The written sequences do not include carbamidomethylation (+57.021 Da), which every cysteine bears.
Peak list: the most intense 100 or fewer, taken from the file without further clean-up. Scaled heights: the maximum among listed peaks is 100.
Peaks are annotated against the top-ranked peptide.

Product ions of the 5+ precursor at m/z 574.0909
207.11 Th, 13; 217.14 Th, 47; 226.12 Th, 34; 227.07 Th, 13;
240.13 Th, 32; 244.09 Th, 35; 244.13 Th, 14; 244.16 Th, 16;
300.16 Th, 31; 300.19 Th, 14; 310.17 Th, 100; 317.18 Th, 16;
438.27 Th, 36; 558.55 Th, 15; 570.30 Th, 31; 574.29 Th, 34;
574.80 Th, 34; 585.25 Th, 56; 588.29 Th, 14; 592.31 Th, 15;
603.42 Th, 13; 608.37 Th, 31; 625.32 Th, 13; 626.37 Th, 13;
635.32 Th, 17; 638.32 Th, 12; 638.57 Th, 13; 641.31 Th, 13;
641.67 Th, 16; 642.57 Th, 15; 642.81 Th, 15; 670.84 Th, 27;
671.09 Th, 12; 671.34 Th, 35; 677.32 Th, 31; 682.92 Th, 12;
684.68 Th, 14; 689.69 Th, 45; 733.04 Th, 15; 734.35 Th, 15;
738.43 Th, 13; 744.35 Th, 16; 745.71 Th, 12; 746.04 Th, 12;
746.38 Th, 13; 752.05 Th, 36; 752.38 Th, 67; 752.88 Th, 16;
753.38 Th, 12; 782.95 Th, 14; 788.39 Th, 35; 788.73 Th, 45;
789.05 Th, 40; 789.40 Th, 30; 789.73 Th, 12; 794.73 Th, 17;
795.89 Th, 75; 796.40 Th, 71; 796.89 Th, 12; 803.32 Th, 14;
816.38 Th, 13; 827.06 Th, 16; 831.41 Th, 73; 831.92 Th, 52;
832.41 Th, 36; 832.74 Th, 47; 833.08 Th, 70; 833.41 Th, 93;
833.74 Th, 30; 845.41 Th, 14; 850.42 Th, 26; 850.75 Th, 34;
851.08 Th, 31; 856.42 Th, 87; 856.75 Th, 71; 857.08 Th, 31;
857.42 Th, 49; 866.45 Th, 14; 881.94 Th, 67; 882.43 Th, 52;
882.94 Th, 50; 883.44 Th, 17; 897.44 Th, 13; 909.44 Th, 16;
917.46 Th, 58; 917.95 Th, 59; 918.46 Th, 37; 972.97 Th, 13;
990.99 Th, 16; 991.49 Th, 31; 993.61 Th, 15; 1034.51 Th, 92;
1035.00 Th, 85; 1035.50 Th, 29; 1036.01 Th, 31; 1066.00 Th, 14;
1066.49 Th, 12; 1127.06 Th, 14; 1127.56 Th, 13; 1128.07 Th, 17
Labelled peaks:
310.17	y2 +YK
438.27	y3 +K
608.37	y5 +GL
866.45	y7 +EE
752.38	y12++
795.89	y13++ +S
831.41	y14++ +A
881.94	y15++ +T
588.29	y15+++
917.46	y16++ +A
990.99	y17++ +F
1034.51	y18++ +S
1127.06	y20++ +GK
856.42	y23+++ +ADQ
300.19	b3 +SVL
671.34	b7
226.12	ATA-H2O internal
244.13	ATA internal
300.16	LAD internal
752.88	y12++ M+1
753.38	y12++ M+2
831.92	y14++ M+1
832.41	y14++ M+2
856.75	y23+++ M+1
857.08	y23+++ M+2
882.43	y15++ M+1
882.94	y15++ M+2
883.44	y15++ M+3
991.49	y17++ M+1
1035.00	y18++ M+1
1035.50	y18++ M+2
1127.56	y20++ M+1
1128.07	y20++ M+2
Suggested sequence: SVLADQGKSFATASHRNTEEEGLKYK (confident)
Chemical formula: C123H196N36O43; Share of listed intensity explained: 45%; Cleavages seen: 14 of 25; Taxon: Homo sapiens; Residues the ladder does not order: S1-L3, A4-Q6, H15-E19, G22-L23, Y25-K26

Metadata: Organism: Homo sapiens. Sample conditions: clinical group: rheumatoid arthritis; material: CD14+ monocytes; method: LC-MS/MS Q Exactive. The protein sample was treated with trypsin for digestion. Fragmentation = HCD.